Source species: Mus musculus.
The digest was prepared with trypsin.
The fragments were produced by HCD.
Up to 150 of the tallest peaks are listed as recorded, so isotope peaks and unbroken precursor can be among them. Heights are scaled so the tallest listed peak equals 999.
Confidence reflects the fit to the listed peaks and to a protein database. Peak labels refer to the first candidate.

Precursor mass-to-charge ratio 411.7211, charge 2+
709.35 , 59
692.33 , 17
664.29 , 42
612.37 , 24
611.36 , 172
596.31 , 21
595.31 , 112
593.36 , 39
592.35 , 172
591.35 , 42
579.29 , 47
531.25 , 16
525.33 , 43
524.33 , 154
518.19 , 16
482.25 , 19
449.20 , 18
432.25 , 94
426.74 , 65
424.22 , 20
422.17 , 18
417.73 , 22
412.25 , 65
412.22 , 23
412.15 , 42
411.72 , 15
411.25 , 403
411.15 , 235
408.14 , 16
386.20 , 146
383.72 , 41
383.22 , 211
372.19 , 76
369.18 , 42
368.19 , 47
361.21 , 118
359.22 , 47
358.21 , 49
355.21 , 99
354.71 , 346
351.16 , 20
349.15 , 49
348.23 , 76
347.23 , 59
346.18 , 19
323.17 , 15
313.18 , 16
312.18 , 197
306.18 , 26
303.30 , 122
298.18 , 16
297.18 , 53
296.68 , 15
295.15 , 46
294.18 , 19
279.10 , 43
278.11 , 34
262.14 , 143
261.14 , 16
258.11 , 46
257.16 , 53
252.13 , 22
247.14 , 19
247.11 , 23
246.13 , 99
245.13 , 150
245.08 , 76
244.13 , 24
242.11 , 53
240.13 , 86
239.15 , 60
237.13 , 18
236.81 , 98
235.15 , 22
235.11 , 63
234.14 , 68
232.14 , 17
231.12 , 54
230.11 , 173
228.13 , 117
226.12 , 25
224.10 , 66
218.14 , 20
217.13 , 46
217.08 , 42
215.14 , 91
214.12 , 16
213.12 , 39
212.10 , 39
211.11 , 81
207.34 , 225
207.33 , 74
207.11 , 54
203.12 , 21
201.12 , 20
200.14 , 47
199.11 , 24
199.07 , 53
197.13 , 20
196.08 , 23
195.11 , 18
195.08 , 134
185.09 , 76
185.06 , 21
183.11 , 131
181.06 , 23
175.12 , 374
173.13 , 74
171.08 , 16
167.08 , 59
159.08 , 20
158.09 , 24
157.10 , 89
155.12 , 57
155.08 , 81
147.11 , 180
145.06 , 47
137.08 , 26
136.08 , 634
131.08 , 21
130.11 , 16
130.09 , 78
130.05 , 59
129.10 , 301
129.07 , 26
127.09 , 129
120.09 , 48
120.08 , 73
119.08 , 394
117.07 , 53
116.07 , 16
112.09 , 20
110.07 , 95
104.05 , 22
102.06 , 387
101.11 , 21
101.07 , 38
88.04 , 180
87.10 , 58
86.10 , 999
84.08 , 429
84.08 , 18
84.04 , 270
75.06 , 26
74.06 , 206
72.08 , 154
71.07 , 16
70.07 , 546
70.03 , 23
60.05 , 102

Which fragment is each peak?
72.08 is imm(V) | 84.08 is imm(K-NH3) | 86.10 is imm(L/I) | 87.10 is imm(L/I) isotope | 88.04 is imm(D) | 101.11 is imm(K) | 129.10 is y1-H2O | 130.09 is y1-NH3 | 130.11 is y1-H2O isotope | 136.08 is imm(Y) | 137.08 is imm(Y) isotope | 147.11 is y1 | 200.14 is a2 | 211.11 is b2-NH3 | 228.13 is b2 | 244.13 is y2-H2O | 262.14 is y2 | 346.18 is y6-H2O^2 | 349.15 is internal NYA | 361.21 is y3 | 411.72 is parent^2 | 432.25 is y4 | 449.20 is internal YAVD | 595.31 is y5 | 596.31 is y5 isotope | 692.33 is y6-NH3 | 709.35 is y6

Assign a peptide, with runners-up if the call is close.
LNYAVDK [99%]